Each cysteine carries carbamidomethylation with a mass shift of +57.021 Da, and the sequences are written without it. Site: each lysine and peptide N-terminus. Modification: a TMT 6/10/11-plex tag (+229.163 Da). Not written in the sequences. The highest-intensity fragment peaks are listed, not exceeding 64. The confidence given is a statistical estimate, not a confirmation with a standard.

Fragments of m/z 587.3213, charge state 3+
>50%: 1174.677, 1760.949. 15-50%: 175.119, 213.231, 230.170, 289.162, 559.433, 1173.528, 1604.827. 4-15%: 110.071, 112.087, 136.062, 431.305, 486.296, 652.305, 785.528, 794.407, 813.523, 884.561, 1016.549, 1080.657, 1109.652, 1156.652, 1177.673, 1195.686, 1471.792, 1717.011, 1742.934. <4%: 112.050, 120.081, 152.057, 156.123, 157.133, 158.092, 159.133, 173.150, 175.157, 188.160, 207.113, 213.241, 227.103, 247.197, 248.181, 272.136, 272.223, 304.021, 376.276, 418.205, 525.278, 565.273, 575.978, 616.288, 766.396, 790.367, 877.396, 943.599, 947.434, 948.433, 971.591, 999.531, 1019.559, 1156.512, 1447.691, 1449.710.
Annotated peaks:
175.119 → y1 +R
289.162 → y2 +N
418.205 → y3 +E
565.273 → y4 +F
652.305 → y5 +S
947.434 → y8 +ASH
1173.528 → y10 +PE
813.523 → b3 +KPE
884.561 → b4 +A
971.591 → b5 +S
486.296 → b5(2+)
1195.686 → b7 +HS
1471.792 → b9 +FE
158.092 → y1-NH3
272.136 → y2-NH3
1156.512 → y10-NH3
1177.673 → b7-H2O
559.433 → a1
785.528 → a3
943.599 → a5
110.071 → immonium H
112.087 → immonium R-NH3
120.081 → immonium F
230.170 → cleaved tag
948.433 → y8 isotope
Match: KPEASHSFENR - 0.99
Elemental formula: C71[13C]8H124N20[15N]2O23; Calculated monoisotopic mass: 1758.9419 Da; Intensity explained: 38%; Bond coverage: 9 of 10; Protein match: Isoform 2 of NADH dehydrogenase [ubiquinone] flavoprotein 3, mitochondrial (NDUFV3, P56181-2); Organism: Homo sapiens

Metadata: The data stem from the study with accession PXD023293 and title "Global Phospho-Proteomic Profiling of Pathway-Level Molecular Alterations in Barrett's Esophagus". The sample was sourced from Homo sapiens. The sample: material: esophageal biopsy; multiplexed: Barrett's esophagus, paired adjacent normal and non-Barrett's control biopsies. The digest was prepared with trypsin. Spectra were acquired on Q Exactive HF-X. Fragment m/z values are singly charged equivalents where a charge could be assigned, and as recorded otherwise.